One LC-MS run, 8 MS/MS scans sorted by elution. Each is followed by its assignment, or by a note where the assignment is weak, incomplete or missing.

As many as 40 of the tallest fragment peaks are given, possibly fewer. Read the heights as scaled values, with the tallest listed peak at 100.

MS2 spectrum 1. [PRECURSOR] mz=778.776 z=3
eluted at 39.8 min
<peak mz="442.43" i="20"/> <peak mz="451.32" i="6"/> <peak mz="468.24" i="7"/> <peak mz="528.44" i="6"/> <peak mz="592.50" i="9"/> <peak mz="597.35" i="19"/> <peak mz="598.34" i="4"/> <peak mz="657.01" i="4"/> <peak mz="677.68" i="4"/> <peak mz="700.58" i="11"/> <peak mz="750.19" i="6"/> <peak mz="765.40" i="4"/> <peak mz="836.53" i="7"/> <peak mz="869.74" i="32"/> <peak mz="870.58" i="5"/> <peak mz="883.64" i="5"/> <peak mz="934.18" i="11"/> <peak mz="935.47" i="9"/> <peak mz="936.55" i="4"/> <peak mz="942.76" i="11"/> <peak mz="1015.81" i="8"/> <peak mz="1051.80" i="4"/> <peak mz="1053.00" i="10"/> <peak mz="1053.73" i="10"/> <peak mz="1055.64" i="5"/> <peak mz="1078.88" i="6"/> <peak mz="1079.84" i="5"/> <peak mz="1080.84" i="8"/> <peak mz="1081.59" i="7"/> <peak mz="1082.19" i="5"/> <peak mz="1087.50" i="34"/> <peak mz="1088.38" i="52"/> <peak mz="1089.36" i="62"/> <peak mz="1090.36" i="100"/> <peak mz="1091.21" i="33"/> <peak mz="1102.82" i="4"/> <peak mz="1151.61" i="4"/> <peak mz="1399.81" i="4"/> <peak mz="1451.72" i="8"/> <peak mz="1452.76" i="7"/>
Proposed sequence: (+304.21)-YEPAAVSEQGDK(+304.21)K(+304.21)
Confidence in the match: very high, 99%
Other possibilities: none found
Peak labels: 442.43 = y2++; 451.32 = y1+; 468.24 = b1+; 528.44 = y4++; 592.50 = y5++; 597.35 = b2+; 598.34 = b2+ isotope; 657.01 = y6++; 700.58 = y7++; 750.19 = y8++; 765.40 = b4+; 836.53 = b5+; 869.74 = y11++; 883.64 = y2+; 934.18 = y12++; 935.47 = b6+; 936.55 = b6+ isotope; 942.76 = b12++; 1055.64 = y4+; 1151.61 = b8+; 1399.81 = y7+; 1451.72 = b11+; 1452.76 = b11+ isotope

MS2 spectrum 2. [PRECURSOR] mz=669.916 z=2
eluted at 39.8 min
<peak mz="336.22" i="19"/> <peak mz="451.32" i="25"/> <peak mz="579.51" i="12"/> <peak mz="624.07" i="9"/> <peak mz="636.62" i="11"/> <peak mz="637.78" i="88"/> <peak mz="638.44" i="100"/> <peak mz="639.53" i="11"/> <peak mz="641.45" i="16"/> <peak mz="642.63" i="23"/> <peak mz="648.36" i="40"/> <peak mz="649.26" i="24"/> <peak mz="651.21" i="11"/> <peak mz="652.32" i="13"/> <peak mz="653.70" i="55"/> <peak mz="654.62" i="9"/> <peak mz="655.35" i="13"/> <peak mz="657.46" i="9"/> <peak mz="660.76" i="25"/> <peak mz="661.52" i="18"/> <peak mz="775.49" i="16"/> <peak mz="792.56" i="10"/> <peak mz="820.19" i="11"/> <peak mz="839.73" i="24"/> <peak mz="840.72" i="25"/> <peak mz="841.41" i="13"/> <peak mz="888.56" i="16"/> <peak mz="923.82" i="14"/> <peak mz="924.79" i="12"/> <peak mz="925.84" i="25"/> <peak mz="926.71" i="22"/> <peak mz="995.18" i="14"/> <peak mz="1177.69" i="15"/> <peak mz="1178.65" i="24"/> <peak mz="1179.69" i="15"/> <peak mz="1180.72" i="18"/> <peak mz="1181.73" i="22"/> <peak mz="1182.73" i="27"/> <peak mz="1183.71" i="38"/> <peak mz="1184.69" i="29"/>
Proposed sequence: (+304.21)-GPSTIQK(+304.21)
Confidence in the match: low, 50%
Other possibilities: none found
Peak labels: 451.32 = y1+; 579.51 = y2+; 660.76 = precursor-H2O++; 775.49 = y4-H2O+; 888.56 = b6+

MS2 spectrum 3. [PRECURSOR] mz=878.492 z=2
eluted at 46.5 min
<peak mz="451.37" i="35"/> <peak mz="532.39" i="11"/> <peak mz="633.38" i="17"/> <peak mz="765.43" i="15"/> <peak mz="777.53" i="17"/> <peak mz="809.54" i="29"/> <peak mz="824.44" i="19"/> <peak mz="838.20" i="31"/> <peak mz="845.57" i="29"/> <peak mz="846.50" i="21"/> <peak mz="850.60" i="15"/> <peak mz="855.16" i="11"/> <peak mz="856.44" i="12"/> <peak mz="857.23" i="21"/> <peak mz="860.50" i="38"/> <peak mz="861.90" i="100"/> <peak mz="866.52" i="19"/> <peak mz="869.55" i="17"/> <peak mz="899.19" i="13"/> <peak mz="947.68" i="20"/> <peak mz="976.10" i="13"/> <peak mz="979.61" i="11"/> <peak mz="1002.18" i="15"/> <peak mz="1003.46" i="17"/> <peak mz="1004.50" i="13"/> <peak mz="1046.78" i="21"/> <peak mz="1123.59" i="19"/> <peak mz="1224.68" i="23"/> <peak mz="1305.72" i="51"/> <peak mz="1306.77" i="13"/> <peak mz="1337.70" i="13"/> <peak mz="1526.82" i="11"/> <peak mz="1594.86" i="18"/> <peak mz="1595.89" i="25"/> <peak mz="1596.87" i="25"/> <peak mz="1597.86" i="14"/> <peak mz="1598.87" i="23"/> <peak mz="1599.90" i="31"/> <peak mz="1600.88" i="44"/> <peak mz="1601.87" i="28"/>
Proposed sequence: (+304.21)-NLTGSLGGGEDK(+304.21)
Confidence in the match: very high, 99%
Other possibilities: none found
Peak labels: 451.37 = y1+; 532.39 = b2+; 633.38 = b3+; 777.53 = b5+; 809.54 = y5+; 866.52 = y6+; 869.55 = precursor-H2O++; 947.68 = b7+; 979.61 = y7+; 1123.59 = y9+; 1224.68 = y10+; 1305.72 = b11+; 1306.77 = b11+ isotope; 1337.70 = y11+

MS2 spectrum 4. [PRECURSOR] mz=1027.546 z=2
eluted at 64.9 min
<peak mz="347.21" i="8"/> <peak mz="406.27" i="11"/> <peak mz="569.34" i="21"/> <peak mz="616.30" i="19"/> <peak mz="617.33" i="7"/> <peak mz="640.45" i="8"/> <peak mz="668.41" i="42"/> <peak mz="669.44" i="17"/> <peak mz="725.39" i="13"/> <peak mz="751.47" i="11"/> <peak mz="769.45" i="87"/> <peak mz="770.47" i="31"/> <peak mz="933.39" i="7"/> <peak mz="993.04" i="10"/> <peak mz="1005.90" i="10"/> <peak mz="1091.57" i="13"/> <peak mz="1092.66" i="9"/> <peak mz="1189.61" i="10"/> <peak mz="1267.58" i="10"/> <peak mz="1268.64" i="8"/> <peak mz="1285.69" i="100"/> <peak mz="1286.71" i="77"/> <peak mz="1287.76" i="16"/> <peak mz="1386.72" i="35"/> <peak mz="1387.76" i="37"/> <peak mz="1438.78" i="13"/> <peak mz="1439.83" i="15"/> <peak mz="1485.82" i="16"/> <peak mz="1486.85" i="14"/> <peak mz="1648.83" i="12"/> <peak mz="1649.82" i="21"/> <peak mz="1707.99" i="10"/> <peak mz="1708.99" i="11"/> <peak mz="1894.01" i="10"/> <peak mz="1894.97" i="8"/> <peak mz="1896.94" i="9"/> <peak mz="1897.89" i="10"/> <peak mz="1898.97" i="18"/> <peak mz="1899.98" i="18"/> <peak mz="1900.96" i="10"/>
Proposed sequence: (+304.21)-TYVTPPGTGFLPGDTAR
Confidence in the match: very high, 99%
Other possibilities: none found
Peak labels: 347.21 = y3+; 406.27 = b1+; 569.34 = b2+; 616.30 = y6+; 617.33 = y6+ isotope; 640.45 = a3+; 668.41 = b3+; 669.44 = b3+ isotope; 751.47 = b4-H2O+; 769.45 = b4+; 770.47 = b4+ isotope; 933.39 = y9+; 1091.57 = y11+; 1092.66 = y11+ isotope; 1267.58 = y13-H2O+; 1285.69 = y13+; 1286.71 = y13+ isotope; 1386.72 = y14+; 1387.76 = y14+ isotope; 1438.78 = b11+; 1485.82 = y15+; 1486.85 = y15+ isotope; 1648.83 = y16+; 1707.99 = b14+; 1708.99 = b14+ isotope

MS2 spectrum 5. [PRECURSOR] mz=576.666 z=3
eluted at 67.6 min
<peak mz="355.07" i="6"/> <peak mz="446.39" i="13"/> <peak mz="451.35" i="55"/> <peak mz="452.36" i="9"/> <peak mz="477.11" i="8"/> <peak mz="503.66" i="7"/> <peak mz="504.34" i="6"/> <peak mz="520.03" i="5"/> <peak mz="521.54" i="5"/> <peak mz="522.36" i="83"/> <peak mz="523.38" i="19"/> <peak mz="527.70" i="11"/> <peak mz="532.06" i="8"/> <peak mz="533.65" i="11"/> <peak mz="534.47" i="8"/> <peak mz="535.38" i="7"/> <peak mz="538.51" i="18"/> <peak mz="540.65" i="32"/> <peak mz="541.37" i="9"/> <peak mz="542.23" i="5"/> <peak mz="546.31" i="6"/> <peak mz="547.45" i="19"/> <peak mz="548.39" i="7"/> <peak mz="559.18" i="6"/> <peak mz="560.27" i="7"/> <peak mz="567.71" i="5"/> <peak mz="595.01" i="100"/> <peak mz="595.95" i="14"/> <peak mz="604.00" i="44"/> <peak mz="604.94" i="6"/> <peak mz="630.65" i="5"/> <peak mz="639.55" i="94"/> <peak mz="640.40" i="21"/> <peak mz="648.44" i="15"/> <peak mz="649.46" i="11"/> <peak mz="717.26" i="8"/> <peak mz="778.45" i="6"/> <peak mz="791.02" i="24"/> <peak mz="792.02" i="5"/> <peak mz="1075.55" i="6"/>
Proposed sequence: (+304.21)-GDGPFLDSLAK(+304.21)
Confidence in the match: very high, 99%
Other possibilities: none found
Peak labels: 446.39 = b6++; 451.35 = y1+; 452.36 = y1+ isotope; 477.11 = b2+; 522.36 = y2+; 523.38 = y2+ isotope; 538.51 = b8-H2O++; 547.45 = b8++; 595.01 = b9-H2O++; 604.00 = b9++; 639.55 = b10++; 778.45 = b5+; 1075.55 = b8-H2O+

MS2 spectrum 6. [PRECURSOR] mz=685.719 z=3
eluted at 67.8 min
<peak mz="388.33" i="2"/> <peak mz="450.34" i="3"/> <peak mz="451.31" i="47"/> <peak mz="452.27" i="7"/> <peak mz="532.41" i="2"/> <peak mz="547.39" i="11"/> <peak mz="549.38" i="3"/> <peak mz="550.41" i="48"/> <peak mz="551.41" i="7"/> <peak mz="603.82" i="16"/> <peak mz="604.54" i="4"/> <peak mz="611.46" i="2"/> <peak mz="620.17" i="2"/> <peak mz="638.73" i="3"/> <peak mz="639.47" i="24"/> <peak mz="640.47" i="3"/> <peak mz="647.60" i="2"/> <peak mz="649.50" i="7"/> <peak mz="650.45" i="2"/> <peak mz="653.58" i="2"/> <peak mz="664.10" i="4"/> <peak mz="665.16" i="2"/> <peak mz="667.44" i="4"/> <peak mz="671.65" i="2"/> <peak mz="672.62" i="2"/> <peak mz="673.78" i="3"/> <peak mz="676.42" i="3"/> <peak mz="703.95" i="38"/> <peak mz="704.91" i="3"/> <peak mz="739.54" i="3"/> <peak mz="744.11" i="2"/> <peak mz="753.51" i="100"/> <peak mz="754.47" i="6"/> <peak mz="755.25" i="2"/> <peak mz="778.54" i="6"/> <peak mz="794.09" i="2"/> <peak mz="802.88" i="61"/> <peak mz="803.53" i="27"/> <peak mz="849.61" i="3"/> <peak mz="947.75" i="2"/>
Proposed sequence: (+304.21)-DMQGSAQALAEVVK(+304.21)
Confidence in the match: high, 90%
Other possibilities: none found
Peak labels: 451.31 = y1+; 452.27 = y1+ isotope; 532.41 = y2-H2O+; 547.39 = b8++; 550.41 = y2+; 603.82 = b9++; 639.47 = b10++; 649.50 = y3+; 650.45 = y3+ isotope; 703.95 = b11++; 778.54 = y4+; 802.88 = b13++; 849.61 = y5+

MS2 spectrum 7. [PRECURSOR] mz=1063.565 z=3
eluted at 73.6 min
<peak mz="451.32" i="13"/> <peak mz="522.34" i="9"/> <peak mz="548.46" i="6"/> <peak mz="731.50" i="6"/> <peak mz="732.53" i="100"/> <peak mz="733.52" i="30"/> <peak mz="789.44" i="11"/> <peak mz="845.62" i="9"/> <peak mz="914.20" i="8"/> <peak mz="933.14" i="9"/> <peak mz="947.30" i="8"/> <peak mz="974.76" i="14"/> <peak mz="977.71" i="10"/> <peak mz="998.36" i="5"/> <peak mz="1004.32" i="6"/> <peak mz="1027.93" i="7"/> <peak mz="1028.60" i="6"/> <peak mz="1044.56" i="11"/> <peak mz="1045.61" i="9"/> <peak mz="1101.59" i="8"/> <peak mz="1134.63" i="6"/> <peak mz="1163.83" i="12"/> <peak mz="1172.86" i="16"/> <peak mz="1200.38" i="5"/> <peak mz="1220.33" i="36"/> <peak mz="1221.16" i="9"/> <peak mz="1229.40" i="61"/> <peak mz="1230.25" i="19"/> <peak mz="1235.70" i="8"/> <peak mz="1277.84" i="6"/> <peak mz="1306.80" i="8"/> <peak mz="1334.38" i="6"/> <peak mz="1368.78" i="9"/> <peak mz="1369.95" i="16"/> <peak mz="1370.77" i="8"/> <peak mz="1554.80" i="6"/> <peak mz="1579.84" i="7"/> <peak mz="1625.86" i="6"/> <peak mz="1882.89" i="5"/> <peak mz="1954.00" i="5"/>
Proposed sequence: (+304.21)-GQAGGGGPGTGPGLGEAGSLATC(+57.02)ELPLAK(+304.21)
Confidence in the match: very high, 99%
Other possibilities: none found
Peak labels: 451.32 = y1+; 522.34 = y2+; 732.53 = y4+; 733.52 = y4+ isotope; 789.44 = b7+; 845.62 = y5+; 933.14 = b20-H2O++; 974.76 = y6+; 977.71 = b21++; 1027.93 = b22++; 1044.56 = b10+ or y18++; 1101.59 = b11+; 1134.63 = y7+; 1163.83 = b24-H2O++; 1172.86 = b24++; 1220.33 = b25-H2O++ or y23-H2O++; 1229.40 = y23++ or b25++; 1235.70 = y8+; 1306.80 = y9+; 1334.38 = b27++; 1368.78 = b14+; 1369.95 = b28++; 1554.80 = b16+; 1625.86 = b17+; 1882.89 = b20+; 1954.00 = b21+

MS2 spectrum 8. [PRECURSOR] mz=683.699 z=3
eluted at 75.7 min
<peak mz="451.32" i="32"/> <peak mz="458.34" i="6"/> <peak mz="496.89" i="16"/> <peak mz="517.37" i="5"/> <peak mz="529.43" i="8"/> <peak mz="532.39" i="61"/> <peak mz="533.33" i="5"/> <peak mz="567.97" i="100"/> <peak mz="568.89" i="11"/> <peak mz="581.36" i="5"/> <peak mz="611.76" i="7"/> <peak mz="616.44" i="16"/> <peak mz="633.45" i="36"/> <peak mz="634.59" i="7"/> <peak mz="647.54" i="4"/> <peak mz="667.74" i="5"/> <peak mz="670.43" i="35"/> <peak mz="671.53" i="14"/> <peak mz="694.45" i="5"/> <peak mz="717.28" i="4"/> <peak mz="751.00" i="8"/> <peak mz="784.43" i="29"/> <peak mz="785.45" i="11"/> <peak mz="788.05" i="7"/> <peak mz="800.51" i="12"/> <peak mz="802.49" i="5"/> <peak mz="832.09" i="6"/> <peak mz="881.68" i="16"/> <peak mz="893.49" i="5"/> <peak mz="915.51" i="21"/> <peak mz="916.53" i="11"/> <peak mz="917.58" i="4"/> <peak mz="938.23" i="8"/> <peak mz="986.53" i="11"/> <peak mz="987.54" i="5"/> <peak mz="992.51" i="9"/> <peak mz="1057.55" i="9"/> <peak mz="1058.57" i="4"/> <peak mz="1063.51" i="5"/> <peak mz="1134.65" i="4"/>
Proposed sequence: (+304.21)-LVTDC(+57.02)VAAMNPDAVLR
Confidence in the match: very high, 99%
Other possibilities: none found
Peak labels: 496.89 = b6++; 517.37 = b2+; 529.43 = y10++; 532.39 = b7++; 567.97 = b8++; 633.45 = b9++; 670.43 = y6+; 671.53 = y6+ isotope; 784.43 = y7+; 785.45 = y7+ isotope; 832.09 = b13++; 881.68 = b14++; 893.49 = b5+; 915.51 = y8+; 916.53 = y8+ isotope; 938.23 = b15++; 986.53 = y9+; 987.54 = y9+ isotope; 992.51 = b6+; 1057.55 = y10+; 1058.57 = y10+ isotope; 1063.51 = b7+; 1134.65 = b8+

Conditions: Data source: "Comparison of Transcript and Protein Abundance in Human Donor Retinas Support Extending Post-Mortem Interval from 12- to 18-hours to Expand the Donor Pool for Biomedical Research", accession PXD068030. Sample origin: Homo sapiens. Experimental condition: material: retina (macular punch inferior to fovea); mixed in multiplex: post-mortem interval 12 h and 18 h, 7 donors; fraction: high pH fraction 27% acetonitrile. Digestion: trypsin. The spectra come from Orbitrap Eclipse, and fragmentation was by CID. Fragment masses are of low resolution, good to about 0.5 m/z.